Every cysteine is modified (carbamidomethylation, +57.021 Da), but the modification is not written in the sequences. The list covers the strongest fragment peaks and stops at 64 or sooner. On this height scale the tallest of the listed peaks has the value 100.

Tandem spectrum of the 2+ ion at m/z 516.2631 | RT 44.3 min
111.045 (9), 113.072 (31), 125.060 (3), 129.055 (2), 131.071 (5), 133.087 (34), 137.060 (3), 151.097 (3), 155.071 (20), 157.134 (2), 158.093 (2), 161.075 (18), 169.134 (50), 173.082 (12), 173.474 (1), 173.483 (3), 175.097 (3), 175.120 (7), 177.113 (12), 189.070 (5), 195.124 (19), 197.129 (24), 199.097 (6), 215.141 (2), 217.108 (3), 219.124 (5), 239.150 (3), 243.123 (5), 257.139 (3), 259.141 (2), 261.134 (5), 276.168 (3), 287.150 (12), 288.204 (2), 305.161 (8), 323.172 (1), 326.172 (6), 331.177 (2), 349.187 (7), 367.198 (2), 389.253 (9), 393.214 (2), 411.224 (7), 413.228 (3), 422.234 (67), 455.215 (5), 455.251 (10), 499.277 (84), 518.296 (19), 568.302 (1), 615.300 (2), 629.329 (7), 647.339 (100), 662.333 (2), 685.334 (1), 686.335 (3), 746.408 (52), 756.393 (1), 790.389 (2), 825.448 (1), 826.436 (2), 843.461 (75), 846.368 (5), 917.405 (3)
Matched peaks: 175.12 y1, 276.17 y2, 389.25 y3, 518.30 y4, 647.34 y5, 746.41 y6, 843.46 y7, 422.23 y7^2+, 189.07 b2, 158.09 y1-NH3, 259.14 y2-NH3, 629.33 y5-H2O, 825.45 y7-H2O, 826.44 y7-NH3, 413.23 y7-H2O^2+, 161.08 a2, 169.13 internal PV-CO, 197.13 internal PV, 215.14 internal LT, 326.17 internal PVE, 455.22 internal PVEE, 568.30 internal PVEEL
Proposed peptide: GMPVEELTR
Probability correct: 0.99
Modifications: none
Elemental formula: C43H74N12O15S
Calculated mass: 1030.5117 Da
Error: -0.1 ppm
Matched intensity: 57%
Bond coverage: 7 of 8
From protein: Large ribosomal subunit protein uL10 (rplJ, Q727C9)
Residues: 30-38
Species: Nitratidesulfovibrio vulgaris
Neutral mass: 1030.512 Da

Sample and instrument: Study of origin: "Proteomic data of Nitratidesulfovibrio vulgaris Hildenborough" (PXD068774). The sample was taken from Nitratidesulfovibrio vulgaris str. Hildenborough. Conditions of this sample: strain: Hildenborough DSM 644; material: whole cell pellet; treatment: no sulfamethoxazole; dose: 0 µM; medium: hydrogen, acetate, sulfate; time: day 31, late stationary phase; extract: tryptic digest of crude extract. Enzyme: trypsin. Instrument and fragmentation method: Orbitrap Fusion, HCD.